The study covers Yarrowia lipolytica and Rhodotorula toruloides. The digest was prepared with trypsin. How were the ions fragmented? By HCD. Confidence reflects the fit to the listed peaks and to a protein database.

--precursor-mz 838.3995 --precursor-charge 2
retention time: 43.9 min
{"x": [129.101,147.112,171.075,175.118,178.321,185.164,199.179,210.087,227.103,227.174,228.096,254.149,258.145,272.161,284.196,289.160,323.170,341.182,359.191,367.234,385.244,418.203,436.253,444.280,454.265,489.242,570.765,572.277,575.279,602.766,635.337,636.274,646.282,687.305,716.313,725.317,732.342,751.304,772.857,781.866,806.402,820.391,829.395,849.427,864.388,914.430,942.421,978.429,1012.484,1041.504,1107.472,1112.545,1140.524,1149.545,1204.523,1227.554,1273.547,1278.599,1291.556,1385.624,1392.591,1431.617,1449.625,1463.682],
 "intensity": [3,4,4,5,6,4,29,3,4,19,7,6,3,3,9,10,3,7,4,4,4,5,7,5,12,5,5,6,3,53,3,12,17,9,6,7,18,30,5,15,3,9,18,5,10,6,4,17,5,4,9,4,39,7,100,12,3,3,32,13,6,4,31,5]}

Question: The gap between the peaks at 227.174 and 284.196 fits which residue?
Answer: The spacing comes out at 57.022. That corresponds to glycine (G), residue mass 57.021.

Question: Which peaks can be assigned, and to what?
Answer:
m/z 175.118: y1+
m/z 199.179: a2+
m/z 227.103: PE internal
m/z 227.174: b2+
m/z 254.149: LGT-H2O internal
m/z 272.161: LGT internal
m/z 284.196: b3+
m/z 289.160: y2+
m/z 359.191: LGTS internal
m/z 367.234: b4-H2O+
m/z 385.244: b4+
m/z 418.203: y3+
m/z 454.265: b5-H2O+
m/z 489.242: y4+
m/z 570.765: y10-CH4SO++
m/z 572.277: y5-CH4SO+
m/z 602.766: y10++
m/z 636.274: y5+
m/z 646.282: y11++
m/z 687.305: y6-CH4SO+
m/z 716.313: y13-H2O++
m/z 725.317: y13++
m/z 751.304: y6+
m/z 772.857: y14-H2O++
m/z 781.866: y14++
m/z 806.402: prec-CH4SO++
m/z 829.395: prec-H2O++
m/z 864.388: y7+
m/z 914.430: y8-CH4SO+
m/z 978.429: y8+
m/z 1107.472: y9+
m/z 1140.524: y10-CH4SO+
m/z 1204.523: y10+
m/z 1227.554: y11-CH4SO+
m/z 1273.547: y11-H2O+
m/z 1291.556: y11+
m/z 1385.624: y13-CH4SO+
m/z 1392.591: y12+
m/z 1431.617: y13-H2O+
m/z 1449.625: y13+

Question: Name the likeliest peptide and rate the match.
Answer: ILGTSPENIDM[Oxidation]AENR
ID confidence: firm